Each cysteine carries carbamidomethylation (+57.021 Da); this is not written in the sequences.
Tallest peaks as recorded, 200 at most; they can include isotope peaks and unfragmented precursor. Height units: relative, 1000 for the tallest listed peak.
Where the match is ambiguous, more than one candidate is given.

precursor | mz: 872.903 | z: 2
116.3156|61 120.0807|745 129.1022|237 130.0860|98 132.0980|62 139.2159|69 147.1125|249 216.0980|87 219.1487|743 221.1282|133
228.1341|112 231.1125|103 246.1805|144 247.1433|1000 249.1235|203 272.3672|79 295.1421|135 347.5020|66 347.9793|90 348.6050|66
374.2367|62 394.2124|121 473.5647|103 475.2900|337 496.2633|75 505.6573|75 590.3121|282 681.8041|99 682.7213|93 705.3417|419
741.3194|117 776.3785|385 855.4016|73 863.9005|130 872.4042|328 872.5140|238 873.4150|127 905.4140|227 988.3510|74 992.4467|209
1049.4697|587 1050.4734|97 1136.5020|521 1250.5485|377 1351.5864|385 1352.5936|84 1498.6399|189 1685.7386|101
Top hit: VFFTNSGSEAN[+0.9840]DTQVK (99%)
Mods: deamidation on N11
Calculated mass: 1743.7952 Da
Precursor neutral mass: 1743.791 Da
Matched peaks: 147.11 = y(1) | 246.18 = y(2) | 374.24 = y(3) | 475.29 = y(4) | 590.31 = y(5) | 705.34 = y(6) | 776.38 = y(7) | 905.41 = y(8) | 992.45 = y(9) | 1049.47 = y(10) | 1136.50 = y(11) | 1250.55 = y(12) | 1351.59 = y(13) | 1498.64 = y(14) | 247.14 = b(2) | 394.21 = b(3) | 129.10 = y(1)-18 | 130.09 = y(1)-17 | 741.32 = y(14)-17^2+ | 219.15 = a(2) | 863.90 = precursor-18^2+ | 216.10 = TN internal | 221.13 = FT-28 internal | 228.13 = QV internal | 231.11 = FT-18 internal | 249.12 = FT internal | 295.14 = FF internal | 120.08 = F immonium | 1050.47 = y(10) iso1 | 1352.59 = y(13) iso1

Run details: The sample under study is from Marchantia polymorpha. Sample details: run type: fraction series; material: thallus with rhizoids; pooled conditions: Tak-1, Tak-2, Mpfer-1, Mpmri-1; extract: strong cation exchange fractionation; fraction: SCX fraction 5. Enzymatic digestion was performed using trypsin. The instrument in this experiment was Q Exactive Plus; ions were fragmented by HCD.